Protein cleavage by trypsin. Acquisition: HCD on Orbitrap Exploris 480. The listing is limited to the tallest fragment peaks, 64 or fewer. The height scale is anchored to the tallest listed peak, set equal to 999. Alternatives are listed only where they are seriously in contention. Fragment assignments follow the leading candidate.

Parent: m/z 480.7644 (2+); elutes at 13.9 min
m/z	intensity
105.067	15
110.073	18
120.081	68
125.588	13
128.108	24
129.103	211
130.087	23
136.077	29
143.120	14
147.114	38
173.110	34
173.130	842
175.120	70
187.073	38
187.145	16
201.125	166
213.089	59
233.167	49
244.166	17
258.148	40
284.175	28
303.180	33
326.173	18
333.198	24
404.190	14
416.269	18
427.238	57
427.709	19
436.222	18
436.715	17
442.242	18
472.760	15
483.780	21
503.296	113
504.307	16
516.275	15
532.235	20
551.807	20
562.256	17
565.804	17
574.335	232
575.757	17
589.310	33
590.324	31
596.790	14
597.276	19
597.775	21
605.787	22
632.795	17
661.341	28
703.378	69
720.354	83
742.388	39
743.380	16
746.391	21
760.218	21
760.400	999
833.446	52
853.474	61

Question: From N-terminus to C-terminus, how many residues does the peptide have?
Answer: Its length is 10 residues.

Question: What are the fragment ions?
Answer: 175.120 y1+ | 303.180 y3+ | 416.269 y4+ | 503.296 y5+ | 574.335 y6+ | 703.378 y7+ | 760.400 y8+ | 201.125 b2+ | 258.148 b3+ | 742.388 y8-H2O+ | 743.380 y8-NH3+ | 173.130 a2+ | 187.073 internal-GE

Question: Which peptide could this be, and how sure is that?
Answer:
#1 SIGEASLGAR (very high)

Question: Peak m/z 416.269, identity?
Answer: m/z 416.269 represents y4+, namely the last 4 residues (LGAR), charge 1+.